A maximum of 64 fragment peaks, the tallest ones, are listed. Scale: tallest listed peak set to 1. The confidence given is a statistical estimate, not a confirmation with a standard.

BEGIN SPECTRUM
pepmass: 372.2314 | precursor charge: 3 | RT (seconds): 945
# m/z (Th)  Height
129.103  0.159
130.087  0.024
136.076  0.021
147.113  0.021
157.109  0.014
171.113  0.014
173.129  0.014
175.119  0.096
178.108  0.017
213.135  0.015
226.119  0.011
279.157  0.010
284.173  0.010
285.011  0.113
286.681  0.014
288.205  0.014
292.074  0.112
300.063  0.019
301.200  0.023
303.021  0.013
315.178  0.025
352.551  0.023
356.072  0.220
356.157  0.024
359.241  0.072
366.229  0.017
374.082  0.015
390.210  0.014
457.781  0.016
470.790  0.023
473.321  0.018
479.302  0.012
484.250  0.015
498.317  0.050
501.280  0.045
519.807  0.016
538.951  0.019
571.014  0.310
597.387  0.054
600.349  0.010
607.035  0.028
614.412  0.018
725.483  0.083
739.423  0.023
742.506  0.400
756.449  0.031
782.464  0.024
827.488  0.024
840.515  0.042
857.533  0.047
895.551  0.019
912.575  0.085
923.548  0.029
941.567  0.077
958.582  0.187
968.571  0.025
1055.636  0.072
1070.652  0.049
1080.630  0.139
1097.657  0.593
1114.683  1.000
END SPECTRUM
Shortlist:
  RTDKVRALR, firm
Molecular formula: C46H87N19O13
Calculated mass: 1113.6731 Da
Error: -0.6 ppm
Share of listed intensity explained: 49%
Backbone bonds with an ion: 8 of 8
Neutral mass: 1113.672 Da
Order not fixed by the main ion series: none
Peaks accounted for: 175.119 y1 +R, 288.205 y2 +L, 359.241 y3 +A, 614.412 y5 +VR, 742.506 y6 +K, 857.533 y7 +D, 958.582 y8 +T, 501.280 b4, 600.349 b5 +V, 756.449 b6 +R, 827.488 b7 +A, 470.790 b8^2+ +L, 157.109 y1-H2O, 498.317 y4-NH3, 597.387 y5-NH3, 725.483 y6-NH3, 840.515 y7-NH3, 356.157 b3-NH3, 484.250 b4-NH3, 739.423 b6-NH3, 923.548 b8-NH3, 366.229 precursor-H2O^3+, 1114.683 precursor

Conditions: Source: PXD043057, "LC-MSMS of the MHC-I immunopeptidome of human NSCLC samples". Material from Homo sapiens was analysed. Sample details: material: lung tumor tissue; clinical group: non-small cell lung carcinoma; extract: MHC class I immunoprecipitation (W6/32), eluted peptides. Data were acquired on peptides that had not been treated with a protease. Mass spectrometer used: orbitrap.